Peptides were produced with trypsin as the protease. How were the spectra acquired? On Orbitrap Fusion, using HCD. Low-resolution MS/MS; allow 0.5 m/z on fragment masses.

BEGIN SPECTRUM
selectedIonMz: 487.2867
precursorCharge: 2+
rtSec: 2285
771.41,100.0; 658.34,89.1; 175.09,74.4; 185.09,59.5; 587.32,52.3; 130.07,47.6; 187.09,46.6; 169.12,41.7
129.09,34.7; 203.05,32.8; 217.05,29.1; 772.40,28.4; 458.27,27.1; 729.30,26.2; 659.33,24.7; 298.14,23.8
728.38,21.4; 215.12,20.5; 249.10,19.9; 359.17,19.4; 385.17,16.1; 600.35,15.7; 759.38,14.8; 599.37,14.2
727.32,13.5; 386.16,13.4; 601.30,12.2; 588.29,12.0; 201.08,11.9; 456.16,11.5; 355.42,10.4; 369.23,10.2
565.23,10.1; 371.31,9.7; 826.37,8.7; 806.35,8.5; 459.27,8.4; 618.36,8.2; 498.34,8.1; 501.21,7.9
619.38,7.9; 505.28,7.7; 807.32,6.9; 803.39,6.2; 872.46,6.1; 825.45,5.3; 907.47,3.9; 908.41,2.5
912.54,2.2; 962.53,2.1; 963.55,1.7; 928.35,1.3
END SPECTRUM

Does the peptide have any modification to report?
None.

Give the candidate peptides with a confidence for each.
TTLAEVIAR
Assignment confidence: 99%
Runners-up: none

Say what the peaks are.
- 771.41: y7+
- 658.34: y6+
- 175.09: y1+ or a2+
- 185.09: b2-H2O+
- 587.32: y5+
- 203.05: b2+
- 772.40: y7+ iso1
- 458.27: y4+
- 659.33: y6+ iso1
- 298.14: b3-H2O+
- 728.38: b7+
- 359.17: y3+
- 588.29: y5+ iso1
- 369.23: b4-H2O+
- 459.27: y4+ iso1
- 872.46: y8+

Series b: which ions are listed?
b2 and b7.

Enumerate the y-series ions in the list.
y3, y4, y5, y6, y7 and y8.